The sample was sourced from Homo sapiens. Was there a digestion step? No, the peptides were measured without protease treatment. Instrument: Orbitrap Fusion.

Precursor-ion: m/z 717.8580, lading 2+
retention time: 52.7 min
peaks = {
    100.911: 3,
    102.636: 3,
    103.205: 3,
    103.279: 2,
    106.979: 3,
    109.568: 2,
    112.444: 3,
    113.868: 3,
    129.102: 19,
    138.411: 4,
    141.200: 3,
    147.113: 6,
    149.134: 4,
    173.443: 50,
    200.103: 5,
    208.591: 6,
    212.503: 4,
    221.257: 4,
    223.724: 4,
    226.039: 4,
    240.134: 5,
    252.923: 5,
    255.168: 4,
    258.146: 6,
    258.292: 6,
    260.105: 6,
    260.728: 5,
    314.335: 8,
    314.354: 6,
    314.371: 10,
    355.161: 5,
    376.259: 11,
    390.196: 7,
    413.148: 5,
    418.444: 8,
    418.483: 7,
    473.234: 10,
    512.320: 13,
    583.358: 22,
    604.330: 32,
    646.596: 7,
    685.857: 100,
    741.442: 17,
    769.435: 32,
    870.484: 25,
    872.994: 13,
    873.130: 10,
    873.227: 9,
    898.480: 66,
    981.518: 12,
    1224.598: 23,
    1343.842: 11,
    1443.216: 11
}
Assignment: RILEAWEM(+15.99)NEK
Confidence: very strong
Could also be: none found
Modified residues: oxidation on M8; Formula: C62H99N17O20S; Error: +2.9 ppm; Intensity explained: 55%; Backbone bonds with an ion: 6 of 10; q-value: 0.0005; Protein's organism: Homo sapiens; Measured neutral mass: 1433.701 Da; Order taken from the database: R1-E4, N9-E10
Peak identities: 685.857 [parent-CH4SO++]; 898.480 [b_7]; 769.435 [b_6]; 870.484 [a_7]; 1224.598 [b_10-CH4SO]; 583.358 [b_5]; 129.102 [y_1-H2O]; 741.442 [a_6]; 512.320 [b_4]; 981.518 [b_8-CH4SO]; 473.234 [y_4-CH4SO]; 390.196 [y_3]; 258.146 [y_2-H2O]; 147.113 [y_1]